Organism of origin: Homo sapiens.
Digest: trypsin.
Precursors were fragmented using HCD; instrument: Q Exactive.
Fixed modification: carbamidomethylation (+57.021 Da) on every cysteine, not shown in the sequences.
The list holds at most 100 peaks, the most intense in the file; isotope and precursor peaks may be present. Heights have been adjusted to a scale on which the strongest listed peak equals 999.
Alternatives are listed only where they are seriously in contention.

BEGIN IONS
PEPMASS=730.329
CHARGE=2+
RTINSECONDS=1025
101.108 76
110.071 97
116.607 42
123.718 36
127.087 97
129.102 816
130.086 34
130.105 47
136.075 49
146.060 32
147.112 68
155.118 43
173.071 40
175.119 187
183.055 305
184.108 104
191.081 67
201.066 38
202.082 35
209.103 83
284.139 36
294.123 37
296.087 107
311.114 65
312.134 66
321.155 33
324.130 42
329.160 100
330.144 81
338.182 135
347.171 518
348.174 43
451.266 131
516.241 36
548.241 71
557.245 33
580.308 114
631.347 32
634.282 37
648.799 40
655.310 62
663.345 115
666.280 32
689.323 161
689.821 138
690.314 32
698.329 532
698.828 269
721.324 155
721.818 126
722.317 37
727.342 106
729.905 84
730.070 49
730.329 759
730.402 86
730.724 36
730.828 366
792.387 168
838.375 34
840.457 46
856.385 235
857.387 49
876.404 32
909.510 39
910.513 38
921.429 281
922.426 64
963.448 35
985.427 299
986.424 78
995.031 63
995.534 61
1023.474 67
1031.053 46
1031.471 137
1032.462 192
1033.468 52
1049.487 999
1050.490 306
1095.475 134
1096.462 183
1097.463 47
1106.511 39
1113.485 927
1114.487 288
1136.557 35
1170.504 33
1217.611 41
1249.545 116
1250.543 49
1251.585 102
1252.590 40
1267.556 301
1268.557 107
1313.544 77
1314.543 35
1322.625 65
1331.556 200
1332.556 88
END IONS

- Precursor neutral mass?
  The neutral mass is 1458.643 Da, from (m/z − 1.00728) × 2.

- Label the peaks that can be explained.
  175.119 (y(1)), 338.182 (y(2)), 451.266 (y(3)), 580.308 (y(4)), 727.342 (y(5)), 856.385 (y(6)), 985.427 (y(7)), 1113.485 (y(8)), 557.245 (y(8)^2), 1331.556 (y(9)), 666.280 (y(9)^2), 347.171 (b(2)), 321.155 (y(2)-NH3), 663.345 (y(5)-CH4SO), 792.387 (y(6)-CH4SO), 838.375 (y(6)-H2O), 921.429 (y(7)-CH4SO), 1049.487 (y(8)-CH4SO), 1095.475 (y(8)-H2O), 1096.462 (y(8)-NH3), 548.241 (y(8)-H2O^2), 1267.556 (y(9)-CH4SO), 1313.544 (y(9)-H2O), 634.282 (y(9)-CH4SO^2), 329.160 (b(2)-H2O), 330.144 (b(2)-NH3), 101.108 (a(1)), 698.329 (parent-CH4SO^2), 721.324 (parent-H2O^2), 730.329 (parent^2), 136.075 (imm Y), 348.174 (b(2) M+1), 698.828 (parent-CH4SO^2 M+1), 730.828 (parent^2 M+1), 857.387 (y(6) M+1), 922.426 (y(7)-CH4SO M+1), 986.424 (y(7) M+1), 1050.490 (y(8)-CH4SO M+1), 1097.463 (y(8)-NH3 M+1), 1114.487 (y(8) M+1), 1268.557 (y(9)-CH4SO M+1), 1314.543 (y(9)-H2O M+1), 1332.556 (y(9) M+1)

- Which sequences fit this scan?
  KW(diox)QEEM(ox)ELYR [90%]